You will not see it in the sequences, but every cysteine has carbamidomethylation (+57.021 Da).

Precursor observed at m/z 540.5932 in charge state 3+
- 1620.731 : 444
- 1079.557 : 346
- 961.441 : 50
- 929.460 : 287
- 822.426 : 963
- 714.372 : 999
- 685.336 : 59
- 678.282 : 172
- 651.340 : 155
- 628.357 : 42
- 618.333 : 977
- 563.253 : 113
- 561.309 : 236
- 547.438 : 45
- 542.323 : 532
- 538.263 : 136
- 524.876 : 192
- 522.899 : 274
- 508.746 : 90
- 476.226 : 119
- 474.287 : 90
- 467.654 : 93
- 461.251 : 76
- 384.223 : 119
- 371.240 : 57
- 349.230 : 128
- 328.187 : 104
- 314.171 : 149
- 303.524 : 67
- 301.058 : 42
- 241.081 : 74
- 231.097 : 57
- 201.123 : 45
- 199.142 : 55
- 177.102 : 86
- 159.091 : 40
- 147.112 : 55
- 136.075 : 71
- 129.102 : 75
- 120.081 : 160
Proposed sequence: RLTLDDLDDSWDR
Confidence in the match: fairly confident
Molecular formula: C68H106N20O26
Error: -0.6 ppm
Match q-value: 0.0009
Protein match: MPN domain-containing protein (CHLRE_01g016050v5, A0A2K3E5Q8)
Protein positions: 1466-1478
Neutral mass: 1618.758 Da
Fragment assignments: b6 (714.372); y5 (678.282); y3 (476.226); y4 (563.253); b3 (371.240); immonium W (159.091)

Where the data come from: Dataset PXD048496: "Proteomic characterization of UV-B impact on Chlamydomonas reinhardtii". Sample: Chlamydomonas reinhardtii. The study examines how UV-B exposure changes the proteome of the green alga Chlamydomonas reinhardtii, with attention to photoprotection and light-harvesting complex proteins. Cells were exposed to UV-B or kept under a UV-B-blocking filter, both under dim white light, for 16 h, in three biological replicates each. Conditions of this sample: material: cells, membrane-enriched pellet; treatment: control (UV-B blocked); time: 16 h; medium: High Salt Medium. The protease here was trypsin. The data come from Q Exactive HF.